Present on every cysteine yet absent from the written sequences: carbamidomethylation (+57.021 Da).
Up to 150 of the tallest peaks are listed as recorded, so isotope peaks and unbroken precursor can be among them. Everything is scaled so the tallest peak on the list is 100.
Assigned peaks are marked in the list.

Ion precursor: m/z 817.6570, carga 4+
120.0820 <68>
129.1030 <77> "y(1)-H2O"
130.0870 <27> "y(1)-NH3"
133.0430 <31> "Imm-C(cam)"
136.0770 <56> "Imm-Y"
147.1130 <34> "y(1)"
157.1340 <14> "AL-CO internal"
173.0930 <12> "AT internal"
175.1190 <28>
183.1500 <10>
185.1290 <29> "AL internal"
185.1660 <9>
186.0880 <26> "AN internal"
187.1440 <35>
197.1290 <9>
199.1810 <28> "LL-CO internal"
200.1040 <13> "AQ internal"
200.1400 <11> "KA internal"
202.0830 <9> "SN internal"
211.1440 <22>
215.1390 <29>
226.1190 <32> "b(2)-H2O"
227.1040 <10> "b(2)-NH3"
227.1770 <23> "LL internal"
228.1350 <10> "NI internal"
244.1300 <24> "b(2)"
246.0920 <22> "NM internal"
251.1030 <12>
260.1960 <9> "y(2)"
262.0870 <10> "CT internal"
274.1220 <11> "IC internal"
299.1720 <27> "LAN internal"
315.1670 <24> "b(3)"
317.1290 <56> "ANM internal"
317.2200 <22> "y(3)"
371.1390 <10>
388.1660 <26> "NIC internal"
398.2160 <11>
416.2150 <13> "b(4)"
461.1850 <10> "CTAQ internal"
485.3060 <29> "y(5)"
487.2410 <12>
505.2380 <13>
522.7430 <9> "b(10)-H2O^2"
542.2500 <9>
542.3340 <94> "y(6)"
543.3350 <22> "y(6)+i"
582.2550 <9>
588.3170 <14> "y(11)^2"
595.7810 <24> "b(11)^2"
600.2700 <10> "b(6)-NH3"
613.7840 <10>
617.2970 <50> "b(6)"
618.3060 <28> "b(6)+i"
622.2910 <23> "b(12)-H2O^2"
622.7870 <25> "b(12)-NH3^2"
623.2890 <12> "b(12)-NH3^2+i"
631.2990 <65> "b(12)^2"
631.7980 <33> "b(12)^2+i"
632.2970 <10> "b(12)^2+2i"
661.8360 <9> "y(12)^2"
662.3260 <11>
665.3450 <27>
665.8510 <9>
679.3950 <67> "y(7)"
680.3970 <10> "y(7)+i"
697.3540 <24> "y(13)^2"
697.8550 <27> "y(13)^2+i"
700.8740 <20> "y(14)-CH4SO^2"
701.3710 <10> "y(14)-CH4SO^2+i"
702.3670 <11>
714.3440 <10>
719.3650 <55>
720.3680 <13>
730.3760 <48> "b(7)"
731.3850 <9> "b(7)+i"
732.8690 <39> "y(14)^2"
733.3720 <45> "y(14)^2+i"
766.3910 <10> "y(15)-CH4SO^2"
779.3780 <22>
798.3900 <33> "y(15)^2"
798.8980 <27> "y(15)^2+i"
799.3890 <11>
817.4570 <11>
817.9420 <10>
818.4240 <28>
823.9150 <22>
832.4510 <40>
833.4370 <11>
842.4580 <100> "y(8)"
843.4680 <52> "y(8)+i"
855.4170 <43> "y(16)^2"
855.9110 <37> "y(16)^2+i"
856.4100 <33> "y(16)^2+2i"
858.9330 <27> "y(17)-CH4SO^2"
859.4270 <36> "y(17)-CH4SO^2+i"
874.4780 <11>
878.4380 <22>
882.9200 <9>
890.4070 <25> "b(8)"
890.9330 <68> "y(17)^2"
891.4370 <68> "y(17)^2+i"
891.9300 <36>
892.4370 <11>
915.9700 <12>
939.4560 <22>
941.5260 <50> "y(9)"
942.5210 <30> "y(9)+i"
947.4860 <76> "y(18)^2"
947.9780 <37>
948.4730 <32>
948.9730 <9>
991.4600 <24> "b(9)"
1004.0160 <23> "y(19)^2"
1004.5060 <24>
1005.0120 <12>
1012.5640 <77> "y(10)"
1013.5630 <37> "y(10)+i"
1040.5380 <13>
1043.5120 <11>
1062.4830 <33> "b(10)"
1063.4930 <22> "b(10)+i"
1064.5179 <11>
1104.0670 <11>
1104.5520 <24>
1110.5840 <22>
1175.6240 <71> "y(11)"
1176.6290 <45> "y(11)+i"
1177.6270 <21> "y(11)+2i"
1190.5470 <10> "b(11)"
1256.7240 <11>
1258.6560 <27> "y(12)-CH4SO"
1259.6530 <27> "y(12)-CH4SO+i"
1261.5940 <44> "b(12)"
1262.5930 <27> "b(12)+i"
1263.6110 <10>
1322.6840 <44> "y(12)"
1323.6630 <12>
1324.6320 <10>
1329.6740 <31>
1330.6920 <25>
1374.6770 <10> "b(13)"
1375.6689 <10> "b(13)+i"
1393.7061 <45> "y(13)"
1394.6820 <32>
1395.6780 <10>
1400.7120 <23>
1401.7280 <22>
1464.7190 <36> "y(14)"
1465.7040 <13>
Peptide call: DKATSNICTAQALLANMAAM(+15.99)YAVYHGPAGLK [99%]
Mods: oxidation on M20 | Matched intensity: 72% | Bond coverage: 27 of 30 | Neutral mass: 3266.599 Da | Residues whose order the peaks leave open: D1-K2, S5-N6, P27-A28

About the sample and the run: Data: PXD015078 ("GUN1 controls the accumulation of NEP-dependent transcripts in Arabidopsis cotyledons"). Sample organism: Arabidopsis thaliana. Cleavage enzyme: trypsin. Spectra from Q Exactive.